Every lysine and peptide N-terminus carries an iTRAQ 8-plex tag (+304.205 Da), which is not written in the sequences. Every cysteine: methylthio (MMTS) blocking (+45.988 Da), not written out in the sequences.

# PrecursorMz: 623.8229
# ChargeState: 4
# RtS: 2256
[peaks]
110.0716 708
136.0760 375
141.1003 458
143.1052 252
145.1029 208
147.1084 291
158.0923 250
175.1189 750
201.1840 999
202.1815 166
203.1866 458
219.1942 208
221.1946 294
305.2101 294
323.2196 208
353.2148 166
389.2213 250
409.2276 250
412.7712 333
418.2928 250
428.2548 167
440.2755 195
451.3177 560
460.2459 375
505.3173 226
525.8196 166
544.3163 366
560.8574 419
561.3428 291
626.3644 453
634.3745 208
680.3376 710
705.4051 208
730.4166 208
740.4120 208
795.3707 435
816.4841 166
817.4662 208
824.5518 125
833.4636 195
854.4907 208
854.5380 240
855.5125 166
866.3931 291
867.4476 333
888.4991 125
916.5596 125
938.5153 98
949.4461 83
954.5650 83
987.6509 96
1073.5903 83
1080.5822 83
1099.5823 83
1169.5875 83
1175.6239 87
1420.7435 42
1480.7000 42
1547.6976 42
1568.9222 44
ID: SKPGAAMVEM(+15.99)ADGYAVDR
Probability: 65%
Next best: SKPGAAM(+15.99)VEMADGYAVDR (30%)
The site of the modification is ambiguous.
From protein: Heterogeneous nuclear ribonucleoprotein L (HNRNPL, P14866); Residues: 417-434; Observed mass: 2491.262 Da
Peak annotations for the leading candidate: 136.0760 Y immonium, 158.0923 y1-NH3, 175.1189 y1, 305.2101 whole tag, 389.2213 y3, 412.7712 b2++, 460.2459 y4, 560.8574 b6++, 626.3644 b7++, 680.3376 y6, 740.4120 b9++, 795.3707 y7, 824.5518 b2, 866.3931 y8

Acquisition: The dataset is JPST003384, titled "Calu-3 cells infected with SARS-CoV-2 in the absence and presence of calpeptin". This sample is of Homo sapiens origin. Sample details: strain: Calu-3; material: cells. Protein digestion was performed with trypsin. Instrument | TripleTOF 5600.